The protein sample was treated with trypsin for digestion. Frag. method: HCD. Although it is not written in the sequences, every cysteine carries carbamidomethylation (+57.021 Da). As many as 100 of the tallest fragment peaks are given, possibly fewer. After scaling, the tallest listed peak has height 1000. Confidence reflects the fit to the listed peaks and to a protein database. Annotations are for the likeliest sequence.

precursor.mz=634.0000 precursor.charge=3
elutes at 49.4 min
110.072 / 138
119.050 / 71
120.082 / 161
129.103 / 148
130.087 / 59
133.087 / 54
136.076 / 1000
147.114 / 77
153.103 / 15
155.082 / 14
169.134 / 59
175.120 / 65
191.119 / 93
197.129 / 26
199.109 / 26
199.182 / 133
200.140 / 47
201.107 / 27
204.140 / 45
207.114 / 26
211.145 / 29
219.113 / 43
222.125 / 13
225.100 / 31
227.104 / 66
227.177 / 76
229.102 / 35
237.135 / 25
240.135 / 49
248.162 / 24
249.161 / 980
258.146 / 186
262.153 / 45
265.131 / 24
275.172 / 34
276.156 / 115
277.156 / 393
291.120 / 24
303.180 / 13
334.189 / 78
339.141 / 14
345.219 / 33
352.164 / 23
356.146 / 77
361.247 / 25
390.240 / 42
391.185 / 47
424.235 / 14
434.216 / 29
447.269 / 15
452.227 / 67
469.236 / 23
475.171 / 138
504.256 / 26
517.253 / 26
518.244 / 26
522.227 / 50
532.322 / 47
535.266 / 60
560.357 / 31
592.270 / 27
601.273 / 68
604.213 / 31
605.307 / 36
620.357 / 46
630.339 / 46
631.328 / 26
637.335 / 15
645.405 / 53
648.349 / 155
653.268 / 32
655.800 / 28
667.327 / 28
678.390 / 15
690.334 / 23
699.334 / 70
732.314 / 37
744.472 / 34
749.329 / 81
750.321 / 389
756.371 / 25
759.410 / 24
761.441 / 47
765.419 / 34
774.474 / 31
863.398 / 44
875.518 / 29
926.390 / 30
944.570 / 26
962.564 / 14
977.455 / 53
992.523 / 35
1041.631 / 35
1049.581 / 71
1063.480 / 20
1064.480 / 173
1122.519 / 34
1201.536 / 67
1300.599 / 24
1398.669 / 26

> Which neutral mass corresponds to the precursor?
1898.978 Da, obtained as 3 × (m/z − 1.00728).

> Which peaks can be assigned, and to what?
* 147.114 = y1
* 276.156 = y2
* 391.185 = y3
* 522.227 = y4
* 653.268 = y5
* 750.321 = y6
* 863.398 = y7
* 977.455 = y8
* 1064.480 = y9
* 1201.536 = y10
* 601.273 = y10^2
* 1300.599 = y11
* 699.334 = y12^2
* 504.256 = y13^3
* 277.156 = b2
* 390.240 = b3
* 129.103 = y1-H2O
* 130.087 = y1-NH3
* 258.146 = y2-H2O
* 732.314 = y6-H2O
* 592.270 = y10-H2O^2
* 690.334 = y12-H2O^2
* 249.161 = a2
* 169.134 = PV-CO internal
* 197.129 = PV internal
* 199.182 = LI-CO internal
* 201.107 = PM-CO internal
* 211.145 = LP internal
* 225.100 = HS internal
* 227.177 = LI internal
* 229.102 = PM internal
* 237.135 = VH internal
* 334.189 = PVH internal
* 339.141 = HSN internal
* 452.227 = HSNI internal
* 475.171 = PMMD internal
* 535.266 = PVHSN internal
* 604.213 = PMMDQ(deam) internal
* 648.349 = PVHSNI internal
* 110.072 = immonium H
* 136.076 = immonium Y

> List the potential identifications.
1. YLILPVHSNIPMMDQ(deam)K (99%)